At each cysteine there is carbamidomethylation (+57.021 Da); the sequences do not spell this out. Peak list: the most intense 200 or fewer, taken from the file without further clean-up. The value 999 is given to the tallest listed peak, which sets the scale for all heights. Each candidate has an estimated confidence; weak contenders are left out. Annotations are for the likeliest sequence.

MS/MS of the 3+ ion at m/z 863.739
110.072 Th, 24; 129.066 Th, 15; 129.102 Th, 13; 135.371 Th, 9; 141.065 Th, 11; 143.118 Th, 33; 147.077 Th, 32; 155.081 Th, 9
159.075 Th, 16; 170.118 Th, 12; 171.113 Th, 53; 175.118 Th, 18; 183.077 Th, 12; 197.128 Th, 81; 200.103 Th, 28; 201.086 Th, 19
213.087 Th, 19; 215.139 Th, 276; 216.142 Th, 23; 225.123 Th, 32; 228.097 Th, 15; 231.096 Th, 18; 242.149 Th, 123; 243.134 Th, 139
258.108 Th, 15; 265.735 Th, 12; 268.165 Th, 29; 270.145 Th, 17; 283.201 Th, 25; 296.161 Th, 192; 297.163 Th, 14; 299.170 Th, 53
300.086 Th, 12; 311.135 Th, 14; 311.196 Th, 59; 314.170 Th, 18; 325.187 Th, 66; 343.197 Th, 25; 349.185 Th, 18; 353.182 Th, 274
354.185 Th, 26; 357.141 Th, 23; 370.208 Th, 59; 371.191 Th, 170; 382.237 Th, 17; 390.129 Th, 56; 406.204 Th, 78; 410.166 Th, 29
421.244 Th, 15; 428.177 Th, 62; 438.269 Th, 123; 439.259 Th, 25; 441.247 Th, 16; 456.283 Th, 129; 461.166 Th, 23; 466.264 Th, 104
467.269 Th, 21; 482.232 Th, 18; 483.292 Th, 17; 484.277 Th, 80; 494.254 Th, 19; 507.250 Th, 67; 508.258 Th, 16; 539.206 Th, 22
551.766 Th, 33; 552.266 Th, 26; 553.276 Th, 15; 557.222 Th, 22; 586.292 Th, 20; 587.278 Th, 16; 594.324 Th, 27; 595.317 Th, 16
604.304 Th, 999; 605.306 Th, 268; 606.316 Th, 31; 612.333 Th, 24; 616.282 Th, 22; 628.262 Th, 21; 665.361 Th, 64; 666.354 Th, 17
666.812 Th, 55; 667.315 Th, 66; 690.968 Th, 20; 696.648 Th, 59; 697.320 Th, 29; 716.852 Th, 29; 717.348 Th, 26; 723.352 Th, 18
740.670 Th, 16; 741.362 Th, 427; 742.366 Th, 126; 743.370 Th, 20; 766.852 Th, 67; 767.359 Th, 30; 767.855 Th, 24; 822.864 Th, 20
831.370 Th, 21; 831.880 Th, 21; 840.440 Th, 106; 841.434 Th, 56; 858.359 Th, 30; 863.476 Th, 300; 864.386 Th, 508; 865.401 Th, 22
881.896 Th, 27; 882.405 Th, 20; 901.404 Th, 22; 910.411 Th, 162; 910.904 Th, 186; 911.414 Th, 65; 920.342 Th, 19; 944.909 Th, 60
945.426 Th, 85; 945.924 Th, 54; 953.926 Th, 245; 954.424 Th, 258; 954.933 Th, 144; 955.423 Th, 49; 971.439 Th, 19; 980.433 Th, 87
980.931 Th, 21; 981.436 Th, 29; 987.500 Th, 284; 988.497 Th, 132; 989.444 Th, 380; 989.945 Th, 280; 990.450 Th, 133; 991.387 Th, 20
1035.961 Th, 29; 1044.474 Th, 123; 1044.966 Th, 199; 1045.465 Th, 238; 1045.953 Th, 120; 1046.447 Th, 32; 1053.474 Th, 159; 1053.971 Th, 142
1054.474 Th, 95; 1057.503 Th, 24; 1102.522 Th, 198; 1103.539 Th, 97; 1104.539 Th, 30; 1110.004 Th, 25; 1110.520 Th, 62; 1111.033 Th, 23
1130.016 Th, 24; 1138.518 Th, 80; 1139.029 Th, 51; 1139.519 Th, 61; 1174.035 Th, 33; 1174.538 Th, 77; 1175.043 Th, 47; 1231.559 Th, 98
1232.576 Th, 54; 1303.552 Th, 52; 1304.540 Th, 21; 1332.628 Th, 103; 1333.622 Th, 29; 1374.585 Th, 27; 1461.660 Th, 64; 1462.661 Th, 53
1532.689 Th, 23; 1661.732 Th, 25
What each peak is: 110.072: Imm-H; 129.066: int(AG); 141.065: int(AS-H2O); 143.118: int(GL-CO); 159.075: int(AS); 171.113: int(GL); 175.118: y1+; 183.077: int(EA-H2O); 200.103: int(QA); 201.086: int(EA); 213.087: int(TE-H2O); 215.139: a2+; 216.142: a2+ 13C; 225.123: b2-H2O+; 231.096: int(TE); 242.149: int(LQ); 243.134: b2+; 296.161: b3-H2O+; 297.163: b3-H2O+ 13C; 299.170: int(GLQ); 314.170: b3+; 343.197: a4+; 349.185: y3+; 353.182: b4-H2O+; 354.185: b4-H2O+ 13C; 370.208: int(AGLQ); 371.191: b4+; 406.204: y4+; 456.283: a5+; 466.264: b5-H2O+; 467.269: b5-H2O+ 13C; 484.277: b5+; 494.254: y9++; 507.250: y5+; 551.766: y10++; 552.266: y10++ 13C; 586.292: y6-H2O+; 587.278: y6-NH3+; 594.324: b6-H2O+; 595.317: b6-NH3+; 604.304: y6+; 605.306: y6+ 13C; 612.333: b6+; 616.282: y11++; 665.361: b7-H2O+; 666.354: b7-NH3+; 666.812: y12++; 667.315: y12++ 13C; 723.352: y7-H2O+; 741.362: y7+; 742.366: y7+ 13C; 743.370: y7+ 13C2; 766.852: y14++; 767.359: y14++ 13C; 767.855: y14++ 13C2; 822.864: y15-NH3++; 831.370: y15++; 840.440: y8+; 881.896: y16++; 882.405: y16++ 13C; 901.404: y17-H2O++; 910.411: y17++; 944.909: y18-H2O++; 945.426: y18-NH3++; 945.924: y18-NH3++ 13C; 953.926: y18++; 954.424: y18++ 13C; 954.933: y18++ 13C2; 980.433: y19-H2O++; 980.931: y19-H2O++ 13C; 981.436: y19-H2O++ 13C2; 987.500: y9+; 988.497: y9+ 13C; 989.444: y19++; 989.945: y19++ 13C; 990.450: y19++ 13C2; 1044.474: y20-H2O++; 1044.966: y20-NH3++; 1045.465: y20-NH3++ 13C; 1053.474: y20++; 1053.971: y20++ 13C; 1054.474: y20++ 13C2; 1057.503: b11+; 1102.522: y10+; 1110.004: y21++; 1110.520: b12-H2O+; 1130.016: y22-NH3++; 1138.518: y22++; 1139.029: y22++ 13C; 1174.035: y23++; 1174.538: y23++ 13C; 1175.043: y23++ 13C2; 1231.559: y11+; 1332.628: y12+; 1333.622: y12+ 13C; 1461.660: y13+; 1462.661: y13+ 13C; 1532.689: y14+; 1661.732: y15+
Peptide call: ELAGLQASGTEAETEN[+0.9840]FVHPTGSSR [confident, 99%]
Mods: deamidation on N16
Elemental formula: C108H169N31O43
Calculated mass: 2588.1991 Da
Bonds covered: 22 of 24
Protein's organism: Homo sapiens
Measured neutral mass: 2588.195 Da
Order not fixed by the main ion series: E1-L2

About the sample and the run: Origin (species): Homo sapiens. Protein digestion was performed with trypsin. The fragments were produced by HCD.